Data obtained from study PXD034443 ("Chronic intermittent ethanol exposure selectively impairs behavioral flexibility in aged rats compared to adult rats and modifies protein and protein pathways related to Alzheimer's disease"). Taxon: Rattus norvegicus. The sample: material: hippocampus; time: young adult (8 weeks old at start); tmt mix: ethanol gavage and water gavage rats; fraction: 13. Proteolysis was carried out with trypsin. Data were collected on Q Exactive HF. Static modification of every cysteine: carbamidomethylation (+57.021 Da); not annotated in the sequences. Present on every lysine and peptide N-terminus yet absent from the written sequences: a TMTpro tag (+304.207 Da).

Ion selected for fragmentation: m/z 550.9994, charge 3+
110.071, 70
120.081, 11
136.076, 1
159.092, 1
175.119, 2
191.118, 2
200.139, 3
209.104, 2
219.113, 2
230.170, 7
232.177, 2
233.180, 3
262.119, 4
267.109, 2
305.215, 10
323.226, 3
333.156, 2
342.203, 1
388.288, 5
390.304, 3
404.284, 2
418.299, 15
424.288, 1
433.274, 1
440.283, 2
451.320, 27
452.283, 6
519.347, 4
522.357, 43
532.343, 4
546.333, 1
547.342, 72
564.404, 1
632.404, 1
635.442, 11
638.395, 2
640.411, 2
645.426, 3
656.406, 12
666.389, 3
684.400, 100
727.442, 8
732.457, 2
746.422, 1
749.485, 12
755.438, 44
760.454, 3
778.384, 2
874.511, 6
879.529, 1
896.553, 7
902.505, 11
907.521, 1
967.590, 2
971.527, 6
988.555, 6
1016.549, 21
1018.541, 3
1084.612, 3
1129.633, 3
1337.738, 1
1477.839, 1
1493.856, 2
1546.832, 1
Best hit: LEHAFNIAK
Probability correct: 99%
Mods: only the fixed ones
Elemental formula: C64[13C]14H125N15[15N]4O19
Calculated mass: 1649.9750 Da
Error: +0.8 ppm
Cleavages seen: 8 of 8
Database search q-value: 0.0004
From protein: Dystrophin (Dmd, P11530)
Protein positions: 196-204
Order not shown by the fragments: none
Annotated peaks:
110.071, 70 (imm(H))
120.081, 11 (imm(F))
136.076, 1 (?)
159.092, 1 (?)
175.119, 2 (?)
191.118, 2 (int(AF-CO))
200.139, 3 (?)
209.104, 2 (int(HA))
219.113, 2 (int(AF))
230.170, 7 (?)
232.177, 2 (?)
233.180, 3 (?)
262.119, 4 (int(FN))
267.109, 2 (int(EH))
305.215, 10 (tag ion)
323.226, 3 (?)
333.156, 2 (int(AFN))
342.203, 1 (?)
388.288, 5 (?)
390.304, 3 (a1)
404.284, 2 (?)
418.299, 15 (b1)
424.288, 1 (?)
433.274, 1 (?)
440.283, 2 (?)
451.320, 27 (y1)
452.283, 6 (?)
519.347, 4 (a2)
522.357, 43 (y2)
532.343, 4 (?)
546.333, 1 (?)
547.342, 72 (b2)
564.404, 1 (?)
632.404, 1 (?)
635.442, 11 (y3)
638.395, 2 (?)
640.411, 2 (?)
645.426, 3 (?)
656.406, 12 (a3)
666.389, 3 (b3-H2O)
684.400, 100 (b3)
727.442, 8 (a4)
732.457, 2 (y4-NH3)
746.422, 1 (?)
749.485, 12 (y4)
755.438, 44 (b4)
760.454, 3 (?)
778.384, 2 (?)
874.511, 6 (a5)
879.529, 1 (y5-NH3)
896.553, 7 (y5)
902.505, 11 (b5)
907.521, 1 (?)
967.590, 2 (y6)
971.527, 6 (?)
988.555, 6 (a6)
1016.549, 21 (b6)
1018.541, 3 (?)
1084.612, 3 (?)
1129.633, 3 (b7)
1337.738, 1 (?)
1477.839, 1 (?)
1493.856, 2 (?)
1546.832, 1 (?)